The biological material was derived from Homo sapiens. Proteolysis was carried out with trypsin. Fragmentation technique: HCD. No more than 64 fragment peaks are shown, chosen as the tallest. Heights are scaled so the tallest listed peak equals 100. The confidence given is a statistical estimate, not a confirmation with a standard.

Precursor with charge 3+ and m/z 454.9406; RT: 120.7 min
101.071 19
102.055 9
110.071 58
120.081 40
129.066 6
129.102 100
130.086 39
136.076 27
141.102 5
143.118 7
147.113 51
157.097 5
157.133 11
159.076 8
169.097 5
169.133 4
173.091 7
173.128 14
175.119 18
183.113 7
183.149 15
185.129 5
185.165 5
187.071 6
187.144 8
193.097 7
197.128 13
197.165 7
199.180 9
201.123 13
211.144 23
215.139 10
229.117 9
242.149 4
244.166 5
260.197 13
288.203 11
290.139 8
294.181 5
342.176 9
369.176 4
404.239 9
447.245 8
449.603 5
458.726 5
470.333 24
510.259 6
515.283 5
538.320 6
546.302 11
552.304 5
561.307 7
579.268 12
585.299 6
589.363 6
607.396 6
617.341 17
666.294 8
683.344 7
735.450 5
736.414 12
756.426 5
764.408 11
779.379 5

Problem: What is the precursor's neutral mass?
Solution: A neutral mass of 1361.800 Da follows from (m/z − 1.00728) × 3.

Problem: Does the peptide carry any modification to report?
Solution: No, none.

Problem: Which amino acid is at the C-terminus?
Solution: K = lysine.

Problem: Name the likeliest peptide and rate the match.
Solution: {"KLDASIQHPLIK": 0.99}

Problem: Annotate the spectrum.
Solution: 129.102 [y1-18], 110.071 [Imm-H], 147.113 [y1], 130.086 [y1-17], 470.333 [y4], 101.071 [Imm-Q], 260.197 [y2], 447.245 [b8(2+)], 187.144 [y3(2+)], 607.396 [y5], 735.450 [y6], 756.426 [b7], 515.283 [b5]